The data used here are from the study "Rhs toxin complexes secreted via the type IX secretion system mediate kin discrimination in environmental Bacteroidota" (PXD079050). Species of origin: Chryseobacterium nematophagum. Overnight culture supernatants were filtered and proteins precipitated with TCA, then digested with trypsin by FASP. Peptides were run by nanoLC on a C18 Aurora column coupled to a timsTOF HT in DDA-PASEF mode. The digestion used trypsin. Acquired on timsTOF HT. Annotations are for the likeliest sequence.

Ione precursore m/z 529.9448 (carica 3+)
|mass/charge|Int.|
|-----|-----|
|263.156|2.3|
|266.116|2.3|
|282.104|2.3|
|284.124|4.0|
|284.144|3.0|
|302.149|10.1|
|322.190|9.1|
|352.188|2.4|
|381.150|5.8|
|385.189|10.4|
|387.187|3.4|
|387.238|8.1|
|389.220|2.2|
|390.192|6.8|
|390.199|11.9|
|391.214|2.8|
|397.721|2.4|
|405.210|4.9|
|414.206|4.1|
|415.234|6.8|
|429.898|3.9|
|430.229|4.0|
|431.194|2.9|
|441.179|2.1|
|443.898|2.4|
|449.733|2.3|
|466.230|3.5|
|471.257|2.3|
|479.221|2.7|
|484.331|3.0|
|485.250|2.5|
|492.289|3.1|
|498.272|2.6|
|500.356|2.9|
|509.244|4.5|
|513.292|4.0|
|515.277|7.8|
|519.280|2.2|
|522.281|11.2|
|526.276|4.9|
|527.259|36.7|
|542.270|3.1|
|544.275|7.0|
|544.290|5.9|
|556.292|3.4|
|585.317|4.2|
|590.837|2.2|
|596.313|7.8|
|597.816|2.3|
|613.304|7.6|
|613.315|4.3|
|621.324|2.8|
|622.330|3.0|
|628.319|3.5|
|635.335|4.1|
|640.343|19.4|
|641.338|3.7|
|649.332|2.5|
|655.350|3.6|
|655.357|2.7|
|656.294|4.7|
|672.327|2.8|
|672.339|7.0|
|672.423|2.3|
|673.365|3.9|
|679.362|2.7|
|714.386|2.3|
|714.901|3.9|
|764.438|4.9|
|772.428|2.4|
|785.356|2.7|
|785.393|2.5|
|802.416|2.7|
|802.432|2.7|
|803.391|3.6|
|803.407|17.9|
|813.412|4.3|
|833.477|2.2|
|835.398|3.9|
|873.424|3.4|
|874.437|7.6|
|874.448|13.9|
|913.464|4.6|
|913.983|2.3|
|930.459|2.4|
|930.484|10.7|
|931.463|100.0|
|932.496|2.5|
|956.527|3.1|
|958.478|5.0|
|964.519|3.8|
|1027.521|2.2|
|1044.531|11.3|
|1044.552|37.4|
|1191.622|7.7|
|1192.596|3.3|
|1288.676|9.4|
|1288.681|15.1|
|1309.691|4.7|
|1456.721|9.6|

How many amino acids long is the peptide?
A total of 15 residues.

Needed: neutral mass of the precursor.
1586.813 Da [(m/z − 1.00728) × 3].

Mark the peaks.
mz,ion
266.12,int(EGP-H2O)
284.12,int(EGP)
302.15,int(GPF)
322.19,int(IHA)
381.15,int(HAGN(deam))
389.22,int(FLGA)
390.20,y4
415.23,int(GPFL)
430.23,y12+++
431.19,int(EGPF)
466.23,y9++
485.25,int(AYIH)
526.28,b5-H2O
527.26,y5
544.28,b5
596.31,y11++
635.34,b12++
640.34,y6
649.33,int(PFLGAY)
714.39,b7
803.41,y7
874.44,y8
930.48,b9-H2O
931.46,y9
1027.52,y10-NH3
1044.55,y10
1191.62,y11
1288.68,y12
1456.72,y14-H2O

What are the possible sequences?
IEGPFLGAYIHAGN(deam)K (0.95)